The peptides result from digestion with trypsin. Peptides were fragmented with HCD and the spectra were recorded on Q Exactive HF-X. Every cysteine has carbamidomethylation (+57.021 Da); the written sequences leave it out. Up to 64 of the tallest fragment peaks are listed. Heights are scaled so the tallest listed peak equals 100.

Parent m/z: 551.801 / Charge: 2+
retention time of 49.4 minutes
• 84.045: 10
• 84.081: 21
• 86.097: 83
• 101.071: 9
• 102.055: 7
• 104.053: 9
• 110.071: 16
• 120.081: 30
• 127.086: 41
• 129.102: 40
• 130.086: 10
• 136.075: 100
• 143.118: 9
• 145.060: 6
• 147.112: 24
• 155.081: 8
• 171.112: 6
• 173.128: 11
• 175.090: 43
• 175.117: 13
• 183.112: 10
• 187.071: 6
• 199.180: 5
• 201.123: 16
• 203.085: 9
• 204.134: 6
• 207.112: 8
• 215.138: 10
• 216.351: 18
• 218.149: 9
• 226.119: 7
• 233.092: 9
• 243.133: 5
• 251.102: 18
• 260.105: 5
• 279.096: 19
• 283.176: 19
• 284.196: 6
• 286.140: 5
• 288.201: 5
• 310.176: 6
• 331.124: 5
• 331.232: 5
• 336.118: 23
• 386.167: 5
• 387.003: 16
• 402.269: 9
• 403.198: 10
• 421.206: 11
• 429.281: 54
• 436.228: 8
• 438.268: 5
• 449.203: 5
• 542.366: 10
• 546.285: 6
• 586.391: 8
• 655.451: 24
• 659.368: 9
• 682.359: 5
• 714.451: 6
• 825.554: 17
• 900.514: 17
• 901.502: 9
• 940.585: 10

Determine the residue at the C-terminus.
Lysine, symbol K.

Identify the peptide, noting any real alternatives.
AMGEQAIALAK - 0.99

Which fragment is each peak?
84.045 → E-H2O immonium
84.081 → K-NH3 immonium
86.097 → L/I immonium
101.071 → Q immonium
102.055 → E immonium
104.053 → M immonium
129.102 → y1-H2O
130.086 → y1-NH3
147.112 → y1
175.090 → a2
201.123 → y2-NH3
203.085 → b2
218.149 → y2
260.105 → b3
331.232 → y3
386.167 → internal GEQA
402.269 → y4
586.391 → y6
714.451 → y7
900.514 → y9